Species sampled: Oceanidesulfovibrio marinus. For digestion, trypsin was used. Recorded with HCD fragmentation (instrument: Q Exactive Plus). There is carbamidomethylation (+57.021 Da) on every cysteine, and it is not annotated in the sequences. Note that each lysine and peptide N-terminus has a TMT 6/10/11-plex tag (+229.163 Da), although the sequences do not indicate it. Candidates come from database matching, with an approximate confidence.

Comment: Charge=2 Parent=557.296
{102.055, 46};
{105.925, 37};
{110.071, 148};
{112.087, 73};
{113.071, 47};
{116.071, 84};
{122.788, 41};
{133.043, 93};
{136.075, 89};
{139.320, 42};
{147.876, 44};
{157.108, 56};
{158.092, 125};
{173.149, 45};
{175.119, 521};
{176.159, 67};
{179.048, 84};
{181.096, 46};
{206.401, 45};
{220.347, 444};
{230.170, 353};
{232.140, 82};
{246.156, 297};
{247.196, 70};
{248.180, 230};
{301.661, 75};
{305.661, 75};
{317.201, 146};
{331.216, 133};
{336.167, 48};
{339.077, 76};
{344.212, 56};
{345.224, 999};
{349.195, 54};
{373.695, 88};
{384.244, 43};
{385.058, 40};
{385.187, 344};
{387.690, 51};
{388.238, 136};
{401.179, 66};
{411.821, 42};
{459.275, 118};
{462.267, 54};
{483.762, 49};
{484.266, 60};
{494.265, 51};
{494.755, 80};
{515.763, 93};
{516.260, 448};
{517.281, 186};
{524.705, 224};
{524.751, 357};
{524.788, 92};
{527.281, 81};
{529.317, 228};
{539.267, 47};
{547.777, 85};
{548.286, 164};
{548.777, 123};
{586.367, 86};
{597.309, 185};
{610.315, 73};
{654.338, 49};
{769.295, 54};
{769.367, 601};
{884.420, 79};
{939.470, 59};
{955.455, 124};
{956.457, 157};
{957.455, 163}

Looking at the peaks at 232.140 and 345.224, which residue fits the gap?
A gap of 113.084 fits leucine or isoleucine (L/I), residue mass 113.084.

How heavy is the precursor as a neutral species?
Result 1112.577 Da; calc: (m/z − 1.00728) × 2.

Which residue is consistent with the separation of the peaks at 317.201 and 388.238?
The gap equals 71.037 and corresponds to alanine (A), which has a residue mass of 71.037.

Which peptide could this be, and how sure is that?
SAEHDLGR
Chance of being right: 99%
Other contenders: none

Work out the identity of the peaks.
175.12: y1 | 232.14: y2 | 345.22: y3 | 597.31: y5 | 317.20: b1 | 388.24: b2 | 517.28: b3 | 654.34: b4 | 769.37: b5 | 385.19: b5^2+ | 939.47: b7 | 157.11: y1-H2O | 158.09: y1-NH3 | 548.29: precursor-H2O^2+ | 548.78: precursor-NH3^2+ | 102.06: immonium E | 110.07: immonium H | 112.09: immonium R-NH3 | 230.17: whole tag

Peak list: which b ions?
b1, b2, b3, b4, b5 and b7.

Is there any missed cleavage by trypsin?
None present.

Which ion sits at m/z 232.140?
The peak at m/z 232.140 belongs to y2, i.e. the last 2 residues (GR), charge 1+.